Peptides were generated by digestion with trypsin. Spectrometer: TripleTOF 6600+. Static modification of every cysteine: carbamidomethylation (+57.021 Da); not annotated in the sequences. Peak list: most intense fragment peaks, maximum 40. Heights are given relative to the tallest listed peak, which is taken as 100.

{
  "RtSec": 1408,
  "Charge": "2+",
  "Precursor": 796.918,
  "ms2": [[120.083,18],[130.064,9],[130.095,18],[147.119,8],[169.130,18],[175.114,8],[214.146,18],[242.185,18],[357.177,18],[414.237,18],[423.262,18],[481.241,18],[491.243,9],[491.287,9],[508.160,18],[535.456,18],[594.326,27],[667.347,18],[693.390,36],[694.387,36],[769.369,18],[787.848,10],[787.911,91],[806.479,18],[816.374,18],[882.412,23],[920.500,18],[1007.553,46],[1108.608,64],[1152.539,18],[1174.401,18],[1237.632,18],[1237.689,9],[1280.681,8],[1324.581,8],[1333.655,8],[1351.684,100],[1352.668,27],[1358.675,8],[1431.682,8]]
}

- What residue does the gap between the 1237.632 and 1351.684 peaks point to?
  The match is asparagine (N): gap 114.052, residue mass 114.043.

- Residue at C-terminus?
  It is lysine (K).

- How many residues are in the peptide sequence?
  Residue count: 14.

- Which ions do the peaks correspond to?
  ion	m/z
y3	423.262
y5	594.326
y6	693.390
y7	806.479
y9	1007.553
y10	1108.608
y11	1237.632
y12	1351.684
b12	1333.655
y2-H2O	242.185
y12-H2O^2	667.347
precursor-H2O^2	787.911
int. INE	357.177
int. SNLV	414.237

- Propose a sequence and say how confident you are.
  QINETSNLVGNYLK
Est. probability: 0.99

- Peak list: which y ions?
  y3, y5, y6, y7, y9, y10, y11 and y12.